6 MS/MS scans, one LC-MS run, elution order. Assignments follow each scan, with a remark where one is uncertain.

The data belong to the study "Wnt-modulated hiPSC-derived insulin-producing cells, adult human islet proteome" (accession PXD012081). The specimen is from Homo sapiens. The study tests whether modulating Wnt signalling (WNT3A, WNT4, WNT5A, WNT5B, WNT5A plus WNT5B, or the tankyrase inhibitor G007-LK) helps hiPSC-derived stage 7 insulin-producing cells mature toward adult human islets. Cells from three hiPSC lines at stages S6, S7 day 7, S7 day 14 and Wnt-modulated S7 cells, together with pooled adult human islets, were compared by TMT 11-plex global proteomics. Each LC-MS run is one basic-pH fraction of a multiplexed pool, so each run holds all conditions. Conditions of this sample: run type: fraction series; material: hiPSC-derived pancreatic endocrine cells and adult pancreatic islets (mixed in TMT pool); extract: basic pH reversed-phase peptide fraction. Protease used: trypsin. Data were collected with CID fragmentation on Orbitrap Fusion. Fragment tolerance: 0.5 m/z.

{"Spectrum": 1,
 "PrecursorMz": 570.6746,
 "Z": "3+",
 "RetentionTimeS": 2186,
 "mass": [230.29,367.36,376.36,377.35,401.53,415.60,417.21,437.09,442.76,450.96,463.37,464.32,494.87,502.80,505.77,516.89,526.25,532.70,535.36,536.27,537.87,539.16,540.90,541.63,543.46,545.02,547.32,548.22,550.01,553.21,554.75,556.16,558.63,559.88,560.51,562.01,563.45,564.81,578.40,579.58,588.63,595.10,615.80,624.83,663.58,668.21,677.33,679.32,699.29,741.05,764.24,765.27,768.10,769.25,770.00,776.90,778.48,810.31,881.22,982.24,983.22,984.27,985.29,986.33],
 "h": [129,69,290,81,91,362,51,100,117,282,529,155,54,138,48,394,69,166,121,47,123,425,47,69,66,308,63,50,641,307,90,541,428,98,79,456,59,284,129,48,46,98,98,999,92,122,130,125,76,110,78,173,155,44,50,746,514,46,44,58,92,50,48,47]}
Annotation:
376.36 → y(1) +K[+229.1629]
463.37 → y(2) +S
578.40 → y(3) +N[+0.9840]
679.32 → y(4) +T
810.31 → y(5) +M
505.77 → y(7)²⁺ +EA
415.60 → b(3)²⁺ +[+229.1629]-K[+229.1629]LE
450.96 → b(4)²⁺ +A
624.83 → b(7)²⁺ +MTN[+0.9840]
668.21 → b(8)²⁺ +S
560.51 → y(3)-H2O
564.81 → precursor-H2O³⁺
377.35 → y(1) iso1
464.32 → y(2) iso1
579.58 → y(3) iso1
Candidate: [+229.1629]-K[+229.1629]LEAMTN[+0.9840]SK[+229.1629]
Assignment confidence: very high

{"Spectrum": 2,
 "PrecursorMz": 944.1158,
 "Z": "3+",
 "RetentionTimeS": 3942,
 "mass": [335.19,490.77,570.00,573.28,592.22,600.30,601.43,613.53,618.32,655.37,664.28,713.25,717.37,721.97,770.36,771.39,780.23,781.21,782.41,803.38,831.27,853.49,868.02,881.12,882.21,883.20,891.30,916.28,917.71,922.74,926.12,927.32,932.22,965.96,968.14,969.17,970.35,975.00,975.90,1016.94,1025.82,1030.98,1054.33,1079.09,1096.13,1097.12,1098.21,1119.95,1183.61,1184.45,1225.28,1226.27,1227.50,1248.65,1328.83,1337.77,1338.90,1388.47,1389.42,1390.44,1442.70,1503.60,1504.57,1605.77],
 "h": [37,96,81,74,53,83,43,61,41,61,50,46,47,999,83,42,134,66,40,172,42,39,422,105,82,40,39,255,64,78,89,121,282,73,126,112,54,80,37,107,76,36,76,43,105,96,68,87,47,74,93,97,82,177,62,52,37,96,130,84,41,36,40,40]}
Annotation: none
Candidate: no peptide assigned

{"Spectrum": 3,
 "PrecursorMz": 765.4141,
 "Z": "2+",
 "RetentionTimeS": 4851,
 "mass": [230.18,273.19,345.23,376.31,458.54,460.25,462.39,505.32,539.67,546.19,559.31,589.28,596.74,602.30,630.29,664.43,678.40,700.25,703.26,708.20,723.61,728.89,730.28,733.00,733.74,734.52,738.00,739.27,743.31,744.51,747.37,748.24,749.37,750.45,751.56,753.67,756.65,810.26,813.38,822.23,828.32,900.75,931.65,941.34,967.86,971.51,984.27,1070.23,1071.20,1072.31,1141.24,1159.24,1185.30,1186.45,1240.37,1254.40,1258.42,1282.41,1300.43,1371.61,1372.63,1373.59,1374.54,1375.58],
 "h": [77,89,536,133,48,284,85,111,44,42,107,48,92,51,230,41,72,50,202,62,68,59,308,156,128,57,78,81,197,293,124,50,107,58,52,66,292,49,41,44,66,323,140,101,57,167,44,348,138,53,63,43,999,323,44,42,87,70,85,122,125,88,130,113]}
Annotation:
589.28 → y(5)
971.51 → y(9)
345.23 → b(1) +[+229.1629]-N[+0.9840]
460.25 → b(2) +D
559.31 → b(3) +V
630.29 → b(4) +A
828.32 → b(6) +PT
602.30 → a(4)
756.65 → precursor-H2O²⁺
Candidate: [+229.1629]-N[+0.9840]DVAPTLMSVPR
Assignment confidence: very high

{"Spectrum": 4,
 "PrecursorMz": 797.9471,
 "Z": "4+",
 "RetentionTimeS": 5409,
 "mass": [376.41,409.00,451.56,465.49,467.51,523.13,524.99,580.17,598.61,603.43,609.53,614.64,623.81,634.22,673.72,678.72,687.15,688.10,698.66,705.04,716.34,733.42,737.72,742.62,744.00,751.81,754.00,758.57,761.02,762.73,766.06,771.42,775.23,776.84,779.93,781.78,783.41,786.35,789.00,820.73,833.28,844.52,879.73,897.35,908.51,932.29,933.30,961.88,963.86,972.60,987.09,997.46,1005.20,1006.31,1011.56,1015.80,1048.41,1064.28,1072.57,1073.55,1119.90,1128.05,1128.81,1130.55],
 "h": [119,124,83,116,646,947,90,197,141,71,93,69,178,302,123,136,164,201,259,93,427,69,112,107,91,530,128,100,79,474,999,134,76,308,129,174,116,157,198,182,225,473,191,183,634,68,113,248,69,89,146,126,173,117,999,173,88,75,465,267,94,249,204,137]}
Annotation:
376.41 → y(1) +K[+229.1629]
733.42 → y(2) +K[+229.1629]
820.73 → y(3) +S
467.51 → y(4)²⁺ +I
524.99 → y(5)²⁺ +D
598.61 → y(6)²⁺ +F
634.22 → y(7)²⁺ +A
844.52 → y(10)²⁺ +YQ[+0.9840]E
908.51 → y(12)²⁺ +GA
972.60 → y(13)²⁺ +Q
1130.55 → y(16)²⁺ +DNS
409.00 → b(3)²⁺ +[+229.1629]-K[+229.1629]QT
465.49 → b(4)²⁺ +I
523.13 → b(5)²⁺ +D
751.81 → b(10)²⁺
833.28 → b(11)²⁺ +Y
897.35 → b(12)²⁺ +Q[+0.9840]
961.88 → b(13)²⁺ +E
997.46 → b(14)²⁺ +A
1064.28 → y(15)-H2O²⁺
742.62 → b(10)-H2O²⁺
Candidate: [+229.1629]-K[+229.1629]QTIDNSQGAYQ[+0.9840]EAFDISK[+229.1629]K[+229.1629]
Assignment confidence: low
Other contenders: [+229.1629]-K[+229.1629]QTIDN[+0.9840]SQGAYQEAFDISK[+229.1629]K[+229.1629], low; [+229.1629]-K[+229.1629]QTIDNSQ[+0.9840]GAYQEAFDISK[+229.1629]K[+229.1629], very low

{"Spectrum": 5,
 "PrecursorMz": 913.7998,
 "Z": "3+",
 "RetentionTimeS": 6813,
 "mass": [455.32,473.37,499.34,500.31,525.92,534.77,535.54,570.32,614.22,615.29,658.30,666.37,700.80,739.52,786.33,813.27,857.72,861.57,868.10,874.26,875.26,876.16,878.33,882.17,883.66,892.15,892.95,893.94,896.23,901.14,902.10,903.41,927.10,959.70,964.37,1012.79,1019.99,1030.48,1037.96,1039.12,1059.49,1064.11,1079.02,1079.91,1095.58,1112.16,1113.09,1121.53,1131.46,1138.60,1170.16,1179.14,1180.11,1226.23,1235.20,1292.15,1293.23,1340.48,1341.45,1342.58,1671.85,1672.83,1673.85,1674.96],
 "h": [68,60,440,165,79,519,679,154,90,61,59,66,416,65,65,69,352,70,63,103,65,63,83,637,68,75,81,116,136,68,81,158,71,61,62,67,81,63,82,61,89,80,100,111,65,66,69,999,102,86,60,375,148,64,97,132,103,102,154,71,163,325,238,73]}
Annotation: none
Candidate: unidentified

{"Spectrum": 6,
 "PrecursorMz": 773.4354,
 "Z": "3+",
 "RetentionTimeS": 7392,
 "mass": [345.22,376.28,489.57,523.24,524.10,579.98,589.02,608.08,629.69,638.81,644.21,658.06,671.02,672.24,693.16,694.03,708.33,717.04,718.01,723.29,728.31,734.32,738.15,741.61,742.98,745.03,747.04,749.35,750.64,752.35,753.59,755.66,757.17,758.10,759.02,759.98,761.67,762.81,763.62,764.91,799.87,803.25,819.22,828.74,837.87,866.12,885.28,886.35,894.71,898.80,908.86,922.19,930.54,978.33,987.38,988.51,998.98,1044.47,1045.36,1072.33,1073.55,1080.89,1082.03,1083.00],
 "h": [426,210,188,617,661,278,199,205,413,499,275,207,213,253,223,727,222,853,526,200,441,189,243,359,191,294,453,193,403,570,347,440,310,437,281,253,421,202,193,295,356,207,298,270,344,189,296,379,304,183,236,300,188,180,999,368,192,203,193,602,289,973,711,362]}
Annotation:
345.22 → y(3) +GIR
819.22 → y(8)
930.54 → b(4)
579.98 → b(6)²⁺ +DL
629.69 → b(7)²⁺ +V
694.03 → b(8)²⁺ +Q[+0.9840]
750.64 → b(9)²⁺ +I
894.71 → b(12)²⁺ +C[+57.0215]GA
987.38 → b(14)²⁺ +AD
Candidate: [+229.1629]-LTK[+229.1629]EDLVQ[+0.9840]IC[+57.0215]GAADGIR
Assignment confidence: high